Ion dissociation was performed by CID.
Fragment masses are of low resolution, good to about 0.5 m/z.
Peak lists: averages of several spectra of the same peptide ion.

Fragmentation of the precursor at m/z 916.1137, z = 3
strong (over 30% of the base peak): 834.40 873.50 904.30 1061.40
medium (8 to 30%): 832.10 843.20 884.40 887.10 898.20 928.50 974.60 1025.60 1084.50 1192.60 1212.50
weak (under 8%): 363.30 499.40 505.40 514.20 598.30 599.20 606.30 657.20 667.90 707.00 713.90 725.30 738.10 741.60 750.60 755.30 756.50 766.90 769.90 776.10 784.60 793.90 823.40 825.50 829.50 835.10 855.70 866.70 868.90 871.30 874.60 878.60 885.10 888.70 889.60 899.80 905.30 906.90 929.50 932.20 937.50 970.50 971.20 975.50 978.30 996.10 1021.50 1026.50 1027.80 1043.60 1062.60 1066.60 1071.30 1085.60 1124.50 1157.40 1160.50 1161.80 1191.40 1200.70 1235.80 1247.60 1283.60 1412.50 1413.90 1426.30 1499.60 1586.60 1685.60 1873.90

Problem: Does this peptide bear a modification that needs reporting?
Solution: No.

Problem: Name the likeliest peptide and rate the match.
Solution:
1. LESPDDVQSLQAESSVSTPAVTAASEK, probability 0.99

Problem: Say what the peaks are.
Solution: 873.50 -> y9 | 1061.40 -> y11 | 834.40 -> b16-H2O^2 | 1084.50 -> b10 | 843.20 -> b16^2 | 974.60 -> y10 | 832.10 -> y17^2 | 1192.60 -> b24^2 | 928.50 -> b18-H2O^2 | 887.10 -> b17^2 | 884.40 -> b8 | 1212.50 -> b11 | 1062.60 -> y11 M+1 | 874.60 -> y9 M+1 | 932.20 -> y19^2 | 707.00 -> b13^2 | 1412.50 -> b13 | 937.50 -> b18^2 | 793.90 -> b15^2 | 996.10 -> y20^2 | 606.30 -> y6 | 888.70 -> y18^2 | 756.50 -> b7 | 975.50 -> y10 M+1 | 750.60 -> b14^2 | 514.20 -> a5 | 1085.60 -> b10 M+1 | 971.20 -> b9 | 1043.60 -> y11-H2O | 1021.50 -> b20^2 | 363.30 -> y3 | 1499.60 -> b14 | 1586.60 -> b15 | 1283.60 -> b12 | 1685.60 -> b16 | 1247.60 -> y13 | 657.20 -> b6 | 1873.90 -> b18

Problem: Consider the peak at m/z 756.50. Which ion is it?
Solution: Peak at m/z 756.50, assigned b7: the first 7 residues (LESPDDV), charge 1+.

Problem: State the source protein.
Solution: Intermembrane lipid transfer protein vps1302 (vps1302, O42926), residues 1423 to 1449.

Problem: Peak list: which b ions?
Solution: b6, b7, b8, b9, b10, b11, b12, b13, b14, b15, b16, b17, b18, b20 and b24.